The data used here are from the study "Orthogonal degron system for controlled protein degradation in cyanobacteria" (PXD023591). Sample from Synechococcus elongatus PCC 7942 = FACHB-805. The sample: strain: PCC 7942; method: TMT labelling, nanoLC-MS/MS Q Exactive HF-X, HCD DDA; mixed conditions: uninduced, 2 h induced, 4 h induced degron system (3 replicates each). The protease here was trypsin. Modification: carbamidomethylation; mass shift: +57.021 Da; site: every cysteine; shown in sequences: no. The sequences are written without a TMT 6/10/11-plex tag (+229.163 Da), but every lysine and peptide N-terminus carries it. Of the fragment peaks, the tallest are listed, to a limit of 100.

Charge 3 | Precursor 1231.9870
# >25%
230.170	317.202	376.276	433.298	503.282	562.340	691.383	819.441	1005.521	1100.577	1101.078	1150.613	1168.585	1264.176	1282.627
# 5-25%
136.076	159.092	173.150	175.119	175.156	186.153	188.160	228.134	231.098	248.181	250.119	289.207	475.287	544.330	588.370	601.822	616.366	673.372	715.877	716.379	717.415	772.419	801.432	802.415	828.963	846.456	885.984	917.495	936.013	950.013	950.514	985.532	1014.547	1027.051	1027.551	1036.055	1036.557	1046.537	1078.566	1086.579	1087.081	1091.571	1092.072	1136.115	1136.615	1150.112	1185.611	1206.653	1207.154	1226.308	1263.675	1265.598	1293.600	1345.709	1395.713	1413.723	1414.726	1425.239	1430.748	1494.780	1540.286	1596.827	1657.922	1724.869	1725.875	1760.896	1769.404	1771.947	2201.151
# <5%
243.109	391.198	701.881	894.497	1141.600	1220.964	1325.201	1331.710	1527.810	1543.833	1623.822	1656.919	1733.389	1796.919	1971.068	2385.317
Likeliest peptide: SWITEAERVELLNQATEVINYWQEEGK (confident)
PTMs: only the fixed ones
Monoisotopic mass: 3692.9092 Da
Taxon: Synechococcus elongatus
Precursor neutral mass: 3692.939 Da
Peak assignments: {"cleaved tag": 230.17, "b17²⁺+i": 1101.08, "y2": 433.30, "y6": 1005.52, "y4": 691.38, "y3": 562.34, "b18²⁺+i": 1150.61, "y5": 819.44, "b17²⁺": 1100.58, "y8": 1282.63, "b1": 317.20, "b20²⁺+i": 1264.18, "b2": 503.28, "y1": 376.28, "y7": 1168.59, "b3": 616.37, "b14²⁺+i": 950.51, "y9": 1395.71, "b16²⁺+i": 1036.56, "b18²⁺": 1150.11, "b19²⁺+i": 1207.15, "b17-NH3²⁺": 1092.07, "b14²⁺": 950.01, "immonium W": 159.09, "y5-NH3": 802.42, "b15²⁺": 985.53, "b5": 846.46, "b16²⁺": 1036.06, "b10²⁺+i": 716.38, "b13²⁺": 885.98, "b20²⁺": 1263.68, "y10": 1494.78, "a1": 289.21, "a2": 475.29, "b10²⁺": 715.88, "b16-NH3²⁺": 1027.55, "b19²⁺": 1206.65, "b4": 717.42, "b17-H2O²⁺": 1091.57, "b7": 1046.54, "p-NH3³⁺": 1226.31, "b10": 1430.75, "b8-NH3": 1185.61, "b12²⁺": 828.96, "b6": 917.50, "int LN": 228.13, "immonium Y": 136.08, "y5-H2O": 801.43, "b12+i": 1657.92, "y12+i": 1725.88, "y8-NH3": 1265.60, "b11²⁺": 772.42, "y4-H2O": 673.37, "a3": 588.37, "b10-NH3+i": 1414.73, "b16-H2O²⁺": 1027.05, "y3-H2O": 544.33, "b10-NH3": 1413.72, "b8²⁺": 601.82, "int TE": 231.10, "y12": 1724.87, "b12": 1656.92, "b11": 1543.83, "int NQ": 243.11, "y11": 1623.82, "int INY": 391.20, "b18-NH3²⁺": 1141.60}